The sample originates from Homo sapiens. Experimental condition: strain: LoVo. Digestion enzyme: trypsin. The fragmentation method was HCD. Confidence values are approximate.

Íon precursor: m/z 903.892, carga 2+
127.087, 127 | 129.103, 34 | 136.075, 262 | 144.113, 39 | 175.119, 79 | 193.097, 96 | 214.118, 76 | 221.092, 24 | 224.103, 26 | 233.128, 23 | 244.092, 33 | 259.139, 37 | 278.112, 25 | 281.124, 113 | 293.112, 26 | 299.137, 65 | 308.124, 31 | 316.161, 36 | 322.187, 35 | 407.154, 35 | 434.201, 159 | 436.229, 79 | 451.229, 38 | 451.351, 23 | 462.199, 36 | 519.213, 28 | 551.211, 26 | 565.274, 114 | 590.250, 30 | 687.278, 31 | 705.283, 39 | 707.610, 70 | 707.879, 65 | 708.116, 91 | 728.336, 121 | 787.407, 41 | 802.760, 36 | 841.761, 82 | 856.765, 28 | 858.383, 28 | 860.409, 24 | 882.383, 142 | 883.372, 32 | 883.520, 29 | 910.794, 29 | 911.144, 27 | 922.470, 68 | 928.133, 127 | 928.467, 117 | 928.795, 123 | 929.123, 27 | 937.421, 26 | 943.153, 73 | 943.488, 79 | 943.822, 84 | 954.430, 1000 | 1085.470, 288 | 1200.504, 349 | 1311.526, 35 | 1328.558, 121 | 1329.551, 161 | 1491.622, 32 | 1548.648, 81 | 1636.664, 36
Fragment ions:
175.119: y1 +R
322.187: y2 +F
436.229: y3 +N
565.274: y4 +E
728.336: y5 +Y
954.430: y7 +PE
1085.470: y8 +M
1200.504: y9 +D
1328.558: y10 +Q
1491.622: y11 +Y
1548.648: y12 +G
259.139: b2 +(carb)-KS
316.161: b3 +G
1311.526: y10-NH3
299.137: b3-NH3
462.199: b4-NH3
590.250: b5-NH3
705.283: b6-NH3
144.113: a1
193.097: int. GY-CO
221.092: int. GY
244.092: int. QD
293.112: int. EY
308.124: int. SGY
407.154: int. YQD
136.075: immonium Y
1329.551: y10 13C
Peptide matches:
#1 (carb)-KSGYQDMPEYENFR: secure, 99%
Modifications: carbamylation on the N-terminus | Chemical formula: C78H111N21O27S | Calculated mass: 1805.7679 Da | Bonds covered: 11 of 13 | Organism: Homo sapiens | Neutral mass: 1805.769 Da | Residues the ladder does not order: K1-S2, P8-E9